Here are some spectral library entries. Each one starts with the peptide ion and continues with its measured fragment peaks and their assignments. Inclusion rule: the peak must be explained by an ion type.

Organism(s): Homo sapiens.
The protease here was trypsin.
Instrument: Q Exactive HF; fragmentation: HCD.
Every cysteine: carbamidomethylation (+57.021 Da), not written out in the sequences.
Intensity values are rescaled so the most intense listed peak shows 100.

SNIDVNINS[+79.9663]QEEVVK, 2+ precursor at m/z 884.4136
129.102 16 y1-H2O
147.113 16 y1
202.083 100 b2
315.167 14 b3
413.167 18 b4-NH3
430.194 16 b4
800.415 14 y7-H3PO4
914.459 56 y8-H3PO4
1141.587 45 y10-H3PO4
1239.560 15 y10
1240.656 15 y11-H3PO4
1355.678 20 y12-H3PO4
Conf.: 99%

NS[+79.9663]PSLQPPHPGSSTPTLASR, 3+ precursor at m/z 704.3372
167.082 15 int. PS-H2O
184.072 22 b2-H3PO4
185.092 8 int. PS
207.124 8 int. PH-CO
235.119 13 int. PH
282.049 10 b2
332.172 11 int. PPH
426.235 8 int. PSLQ
537.283 20 y11++
596.809 18 y12-H2O++
605.813 17 y12++
609.300 16 b6-H3PO4
644.373 28 y6
745.423 8 y7
757.890 11 y15-H2O++
758.383 38 y15-NH3++
866.953 19 y17++
915.479 10 y18++
915.984 14 y18++ iso1
919.486 10 y9
976.507 27 y10
1073.560 100 y11
1307.668 10 y13
1308.672 12 y13 iso1
1404.725 17 y14
Conf.: 99%